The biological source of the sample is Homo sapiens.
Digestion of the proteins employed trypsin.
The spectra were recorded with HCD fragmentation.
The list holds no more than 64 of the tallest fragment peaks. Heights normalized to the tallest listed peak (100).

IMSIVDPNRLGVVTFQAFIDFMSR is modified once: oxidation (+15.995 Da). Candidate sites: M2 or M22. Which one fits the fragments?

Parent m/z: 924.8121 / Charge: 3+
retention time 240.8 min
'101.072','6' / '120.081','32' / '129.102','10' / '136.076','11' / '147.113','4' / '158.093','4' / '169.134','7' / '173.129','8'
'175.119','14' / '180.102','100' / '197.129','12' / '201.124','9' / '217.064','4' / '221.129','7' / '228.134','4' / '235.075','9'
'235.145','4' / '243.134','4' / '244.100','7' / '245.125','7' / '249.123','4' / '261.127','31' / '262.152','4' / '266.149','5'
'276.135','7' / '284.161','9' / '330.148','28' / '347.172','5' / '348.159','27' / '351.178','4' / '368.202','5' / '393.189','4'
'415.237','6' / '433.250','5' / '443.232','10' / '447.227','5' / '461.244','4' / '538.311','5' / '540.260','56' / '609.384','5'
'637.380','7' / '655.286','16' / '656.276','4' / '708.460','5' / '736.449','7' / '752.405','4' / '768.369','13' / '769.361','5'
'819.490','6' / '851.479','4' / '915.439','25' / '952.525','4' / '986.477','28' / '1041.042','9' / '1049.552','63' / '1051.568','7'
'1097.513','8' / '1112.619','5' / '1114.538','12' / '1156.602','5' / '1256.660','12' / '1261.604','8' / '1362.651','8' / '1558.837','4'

The peptide is IM[+15.9949]SIVDPNRLGVVTFQAFIDFMSR; the site is M2. With the modification on M2 there is a fit to b2+ at 261.127, y4+ at 540.260 and y18++ at 1049.552; with it on M22 there is not.

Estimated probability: 0.99
Ions assigned: 1049.552 -> y18++ | 540.260 -> y4+ | 120.081 -> imm F | 261.127 -> b2+ | 986.477 -> y8+ | 330.148 -> b3-H2O+ | 348.159 -> b3+ | 915.439 -> y7+ | 655.286 -> y5+ | 175.119 -> y1+ | 768.369 -> y6+ | 1114.538 -> y9+ | 197.129 -> b2-CH4SO+ | 1256.660 -> y22++ | 443.232 -> b4-H2O+ | 284.161 -> b3-CH4SO+ | 1041.042 -> y18-NH3++ | 235.075 -> internal-M[+15.9949]S | 201.124 -> internal-SI | 1261.604 -> y10+ | 173.129 -> internal-SI-CO | 1362.651 -> y11+ | 1097.513 -> y9-NH3+ | 276.135 -> internal-FQ | 221.129 -> internal-TF-CO | 245.125 -> y2-NH3+ | 637.380 -> internal-PNRLGV | 101.072 -> imm Q | 368.202 -> internal-PNR | 1156.602 -> y20++ | 538.311 -> internal-PNRLG | 447.227 -> internal-M[+15.9949]SIV | 347.172 -> internal-FQA | 433.250 -> a4+ | 393.189 -> y3+ | 461.244 -> b4+ | 217.064 -> internal-M[+15.9949]S-H2O | 249.123 -> internal-TF | 158.093 -> y1-NH3+ | 262.152 -> y2+